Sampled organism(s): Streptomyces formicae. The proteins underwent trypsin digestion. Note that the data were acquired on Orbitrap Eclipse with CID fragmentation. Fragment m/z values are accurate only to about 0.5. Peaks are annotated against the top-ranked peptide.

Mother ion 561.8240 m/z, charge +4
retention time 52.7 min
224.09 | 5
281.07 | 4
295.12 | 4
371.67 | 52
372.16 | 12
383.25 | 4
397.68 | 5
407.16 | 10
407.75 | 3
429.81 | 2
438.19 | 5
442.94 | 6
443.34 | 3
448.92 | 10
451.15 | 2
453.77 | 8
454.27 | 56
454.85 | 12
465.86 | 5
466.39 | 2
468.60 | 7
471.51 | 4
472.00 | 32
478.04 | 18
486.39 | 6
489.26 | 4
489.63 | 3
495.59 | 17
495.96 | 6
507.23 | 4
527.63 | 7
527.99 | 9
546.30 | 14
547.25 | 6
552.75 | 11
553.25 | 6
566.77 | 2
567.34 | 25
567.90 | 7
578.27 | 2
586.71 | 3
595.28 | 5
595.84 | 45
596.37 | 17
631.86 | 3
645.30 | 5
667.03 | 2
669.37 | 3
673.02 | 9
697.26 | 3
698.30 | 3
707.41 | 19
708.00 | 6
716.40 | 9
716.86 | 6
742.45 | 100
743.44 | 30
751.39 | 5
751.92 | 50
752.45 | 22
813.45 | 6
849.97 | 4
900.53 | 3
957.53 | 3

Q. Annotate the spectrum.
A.
- 383.25: y3
- 546.30: y4
- 645.30: y5
- 742.45: y6
- 372.16: y6 2+
- 813.45: y7
- 407.16: y7 2+
- 900.53: y8
- 957.53: y9
- 527.99: y10 2+
- 669.37: y13 2+
- 454.27: b3 2+
- 567.34: b5 2+
- 595.84: b6 2+
- 673.02: b8 2+
- 716.40: b9 2+
- 751.92: b10 2+
- 849.97: b12 2+
- 707.41: b9-H2O 2+
- 547.25: y4 13C
- 743.44: y6 13C

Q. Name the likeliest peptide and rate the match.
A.
- [TMTpro]-GK[TMTpro]LPEGPGSAPVYHAR: 99%

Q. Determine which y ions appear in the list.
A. y3, y4, y5, y6, y7, y8, y9, y10 and y13.

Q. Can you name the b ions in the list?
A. b3, b5, b6, b8, b9, b10 and b12.

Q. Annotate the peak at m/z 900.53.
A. The peak at m/z 900.53 belongs to y8, i.e. the last 8 residues (SAPVYHAR), charge 1+.

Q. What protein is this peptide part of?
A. Large membrane protein (KY5_2145, A0A291Q6P5), residues 111 to 126.